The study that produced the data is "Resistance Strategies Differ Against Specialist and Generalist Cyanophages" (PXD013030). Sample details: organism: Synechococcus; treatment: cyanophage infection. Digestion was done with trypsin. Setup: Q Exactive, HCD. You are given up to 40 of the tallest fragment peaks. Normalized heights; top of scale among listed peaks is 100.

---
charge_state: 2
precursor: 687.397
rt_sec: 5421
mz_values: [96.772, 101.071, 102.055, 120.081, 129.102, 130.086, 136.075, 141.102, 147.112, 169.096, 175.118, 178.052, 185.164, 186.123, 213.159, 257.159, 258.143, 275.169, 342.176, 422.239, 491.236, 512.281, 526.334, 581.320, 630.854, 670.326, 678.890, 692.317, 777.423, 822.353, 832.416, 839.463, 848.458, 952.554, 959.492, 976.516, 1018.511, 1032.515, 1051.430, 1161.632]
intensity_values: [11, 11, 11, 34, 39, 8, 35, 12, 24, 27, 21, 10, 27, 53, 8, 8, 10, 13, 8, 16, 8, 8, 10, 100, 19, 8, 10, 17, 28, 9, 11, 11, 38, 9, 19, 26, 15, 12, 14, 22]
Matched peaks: [(147.112, "y1"), (275.169, "y2"), (422.239, "y3"), (777.423, "y7"), (848.458, "y8"), (976.516, "y9"), (1161.632, "y10"), (581.320, "y10++"), (630.854, "y11++"), (213.159, "b2"), (526.334, "b4"), (839.463, "b8"), (952.554, "b9"), (129.102, "y1-H2O"), (130.086, "y1-NH3"), (257.159, "y2-H2O"), (258.143, "y2-NH3"), (959.492, "y9-NH3"), (185.164, "a2"), (101.071, "Imm-Q"), (120.081, "Imm-F")]
Assignment: IVK(cam)QAGGQLFQK, very likely
Modified residues: carbamidomethylation on K3 | Formula: C62H104N18O17 | Bonds covered: 9 of 11 | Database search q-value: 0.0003 | Neutral mass: 1372.779 Da | Stretches of unproven order: G6-Q8